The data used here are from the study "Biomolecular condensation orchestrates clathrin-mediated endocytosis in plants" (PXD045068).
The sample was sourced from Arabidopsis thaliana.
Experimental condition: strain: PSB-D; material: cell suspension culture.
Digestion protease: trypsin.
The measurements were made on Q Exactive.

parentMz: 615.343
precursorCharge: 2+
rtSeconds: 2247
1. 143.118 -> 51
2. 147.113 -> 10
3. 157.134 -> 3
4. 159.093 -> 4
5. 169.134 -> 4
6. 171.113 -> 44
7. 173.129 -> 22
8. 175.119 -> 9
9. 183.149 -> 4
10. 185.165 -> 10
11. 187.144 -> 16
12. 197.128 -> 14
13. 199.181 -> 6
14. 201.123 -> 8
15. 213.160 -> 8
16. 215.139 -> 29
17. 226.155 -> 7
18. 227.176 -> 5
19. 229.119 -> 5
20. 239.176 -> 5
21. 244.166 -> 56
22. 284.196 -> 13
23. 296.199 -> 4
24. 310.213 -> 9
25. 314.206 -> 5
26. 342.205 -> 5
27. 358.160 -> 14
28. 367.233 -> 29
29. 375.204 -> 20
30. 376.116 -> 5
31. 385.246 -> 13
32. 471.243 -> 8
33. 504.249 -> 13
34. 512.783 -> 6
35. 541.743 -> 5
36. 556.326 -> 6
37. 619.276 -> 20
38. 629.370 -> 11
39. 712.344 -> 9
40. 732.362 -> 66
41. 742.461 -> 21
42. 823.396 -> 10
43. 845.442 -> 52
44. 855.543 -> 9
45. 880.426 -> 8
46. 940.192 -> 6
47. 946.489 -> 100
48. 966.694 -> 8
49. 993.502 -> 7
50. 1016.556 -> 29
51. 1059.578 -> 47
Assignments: a2 at 143.12; y1 at 147.11; b2 at 171.11; int VI-CO at 185.17; int IT-CO at 187.14; int IT-H2O at 197.13; int II-CO at 199.18; int ID-CO at 201.12; int VI at 213.16; int IT at 215.14; y2-H2O at 226.16; int II at 227.18; int ID at 229.12; y2 at 244.17; b3 at 284.20; int VIT-H2O at 296.20; int VIT at 314.21; int IID at 342.21; int IDE at 358.16; b4-H2O at 367.23; y3 at 375.20; int DEM at 376.12; b4 at 385.25; int IIDE at 471.24; y4 at 504.25; y5 at 619.28; y6 at 732.36; y7 at 845.44; y8 at 946.49; y9 at 1059.58
ID: AVITIIDEMPK
ID confidence: secure, 99%
Elemental formula: C55H96N12O17S
Theoretical neutral mass: 1228.6737 Da
Cleavages seen: 9 of 10
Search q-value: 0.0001
Residues the ladder does not order: A1-V2